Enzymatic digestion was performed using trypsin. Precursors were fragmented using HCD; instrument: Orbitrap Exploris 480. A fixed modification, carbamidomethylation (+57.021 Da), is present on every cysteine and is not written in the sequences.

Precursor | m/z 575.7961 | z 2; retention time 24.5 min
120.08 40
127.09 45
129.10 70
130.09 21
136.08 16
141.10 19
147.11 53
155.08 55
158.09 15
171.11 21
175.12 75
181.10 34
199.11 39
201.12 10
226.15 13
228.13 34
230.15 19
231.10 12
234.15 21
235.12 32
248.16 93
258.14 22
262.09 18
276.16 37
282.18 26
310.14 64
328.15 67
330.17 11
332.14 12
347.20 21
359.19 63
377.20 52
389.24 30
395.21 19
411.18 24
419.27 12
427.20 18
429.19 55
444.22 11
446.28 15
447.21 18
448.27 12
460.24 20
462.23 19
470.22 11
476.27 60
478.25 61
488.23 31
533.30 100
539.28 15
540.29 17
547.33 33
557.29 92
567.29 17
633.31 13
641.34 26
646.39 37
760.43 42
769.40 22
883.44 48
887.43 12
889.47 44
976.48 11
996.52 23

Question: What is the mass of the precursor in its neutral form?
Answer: The expression (m/z − 1.00728) × 2 evaluates to 1149.578 Da.

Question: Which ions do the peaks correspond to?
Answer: 175.12: y1; 427.20: y3; 540.29: y4; 641.34: y5; 769.40: y6; 883.44: y7; 996.52: y8; 155.08: b2; 158.09: y1-NH3; 127.09: a2; 567.29: prec-NH3++

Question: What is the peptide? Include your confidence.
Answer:
1. GPLNQTIHDR, probability 90%

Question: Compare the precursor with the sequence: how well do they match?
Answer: The calculated value is m/z 575.8018, and the resulting error is -9.9 ppm.

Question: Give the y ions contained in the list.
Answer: y1, y3, y4, y5, y6, y7 and y8.

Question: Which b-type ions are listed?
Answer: b2.

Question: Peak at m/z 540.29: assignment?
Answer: m/z 540.29 = y4; the last 4 residues (IHDR), charge 1+.